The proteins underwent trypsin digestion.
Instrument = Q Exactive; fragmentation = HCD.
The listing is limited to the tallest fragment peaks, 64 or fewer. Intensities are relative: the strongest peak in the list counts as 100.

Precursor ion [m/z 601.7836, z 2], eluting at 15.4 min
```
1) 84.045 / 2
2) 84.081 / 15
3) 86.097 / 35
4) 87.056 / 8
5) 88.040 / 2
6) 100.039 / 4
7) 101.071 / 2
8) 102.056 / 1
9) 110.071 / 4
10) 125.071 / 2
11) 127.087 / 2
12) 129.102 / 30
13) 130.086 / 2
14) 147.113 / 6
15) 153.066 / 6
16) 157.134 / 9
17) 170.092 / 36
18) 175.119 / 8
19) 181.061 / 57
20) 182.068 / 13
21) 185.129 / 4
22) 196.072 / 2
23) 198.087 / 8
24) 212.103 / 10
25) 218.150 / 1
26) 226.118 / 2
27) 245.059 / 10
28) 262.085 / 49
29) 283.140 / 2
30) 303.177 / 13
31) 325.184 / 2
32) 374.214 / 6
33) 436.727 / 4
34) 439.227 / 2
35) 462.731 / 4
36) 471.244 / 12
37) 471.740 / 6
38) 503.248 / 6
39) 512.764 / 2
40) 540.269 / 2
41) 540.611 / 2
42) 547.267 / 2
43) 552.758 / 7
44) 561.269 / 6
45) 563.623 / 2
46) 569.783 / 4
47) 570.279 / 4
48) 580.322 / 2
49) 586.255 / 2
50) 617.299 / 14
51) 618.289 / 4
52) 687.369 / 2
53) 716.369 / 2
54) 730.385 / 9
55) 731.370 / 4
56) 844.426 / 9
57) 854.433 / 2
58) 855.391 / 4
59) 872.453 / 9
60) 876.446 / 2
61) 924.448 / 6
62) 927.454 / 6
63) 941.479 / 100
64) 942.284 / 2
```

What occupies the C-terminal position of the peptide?
Arginine, i.e. R.

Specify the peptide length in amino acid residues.
10 residues in total.

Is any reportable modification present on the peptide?
Yes, modified as follows: oxidation on M2.

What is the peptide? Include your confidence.
NM(ox)PNLNEAQR - confident, 99%

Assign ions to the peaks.
ion	m/z
y1+ +R	175.12
y2+ +Q	303.18
y3+ +A	374.21
y5+ +NE	617.30
y6+ +L	730.39
y7+ +N	844.43
y8+ +P	941.48
y8++	471.24
b2+ +NM(ox)	262.09
y8-NH3+	924.45
y8-NH3++	462.73
b2-CH4SO+	198.09
b2-NH3+	245.06
a1+	87.06
prec-CH4SO++	569.78
int PN	212.10
int PNL	325.18
int PNLN	439.23
Imm-E-H2O	84.05
Imm-L/I	86.10
Imm-Q	101.07
Imm-E	102.06
prec-CH4SO++ iso1	570.28

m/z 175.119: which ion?
At m/z 175.119 the ion is y1+, which denotes the last residue (R), charge 1+.